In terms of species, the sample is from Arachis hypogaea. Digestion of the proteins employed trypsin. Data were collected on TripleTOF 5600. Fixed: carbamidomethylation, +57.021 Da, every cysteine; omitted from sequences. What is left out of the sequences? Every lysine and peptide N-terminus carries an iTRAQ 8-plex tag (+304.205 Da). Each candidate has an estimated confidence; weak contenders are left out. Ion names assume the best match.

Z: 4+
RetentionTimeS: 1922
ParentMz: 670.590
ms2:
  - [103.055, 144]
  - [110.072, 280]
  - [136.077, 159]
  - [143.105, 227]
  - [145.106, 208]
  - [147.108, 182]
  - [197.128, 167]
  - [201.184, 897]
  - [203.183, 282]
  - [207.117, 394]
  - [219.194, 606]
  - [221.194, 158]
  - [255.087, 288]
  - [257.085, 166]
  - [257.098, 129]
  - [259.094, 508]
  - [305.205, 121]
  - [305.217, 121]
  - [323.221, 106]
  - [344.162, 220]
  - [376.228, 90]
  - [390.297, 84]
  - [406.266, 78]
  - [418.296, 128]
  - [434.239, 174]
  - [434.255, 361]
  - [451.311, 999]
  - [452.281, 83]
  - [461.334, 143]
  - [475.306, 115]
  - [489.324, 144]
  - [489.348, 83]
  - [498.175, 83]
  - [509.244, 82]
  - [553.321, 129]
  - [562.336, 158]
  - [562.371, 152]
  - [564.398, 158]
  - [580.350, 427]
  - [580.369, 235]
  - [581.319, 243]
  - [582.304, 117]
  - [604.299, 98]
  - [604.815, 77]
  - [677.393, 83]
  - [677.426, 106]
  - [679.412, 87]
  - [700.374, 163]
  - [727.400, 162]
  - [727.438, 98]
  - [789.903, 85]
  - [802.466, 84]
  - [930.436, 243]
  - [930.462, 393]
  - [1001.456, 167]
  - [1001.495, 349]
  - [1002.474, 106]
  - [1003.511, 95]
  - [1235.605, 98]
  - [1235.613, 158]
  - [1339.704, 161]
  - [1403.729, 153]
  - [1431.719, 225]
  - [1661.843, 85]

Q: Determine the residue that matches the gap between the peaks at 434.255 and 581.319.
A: The separation is 147.064, consistent with phenylalanine (F) at residue mass 147.068.

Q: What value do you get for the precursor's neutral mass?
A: In daltons, 2678.331, from (m/z − 1.00728) × 4.

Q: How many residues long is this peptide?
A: Number of residues: 18.

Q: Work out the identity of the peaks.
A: y1 = 451.31, y2 = 580.37, y3 = 727.44, b1 = 434.26, b2 = 581.32, b5 = 930.46, b6 = 1001.50, b8 = 1235.61, b10 = 1431.72, b11++ = 789.90, b12-H2O = 1661.84, a1 = 406.27, a2 = 553.32, a10 = 1403.73, imm(H) = 110.07

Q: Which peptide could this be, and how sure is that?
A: EFFSDAPHPVFTGESFEK
Reliability: 0.99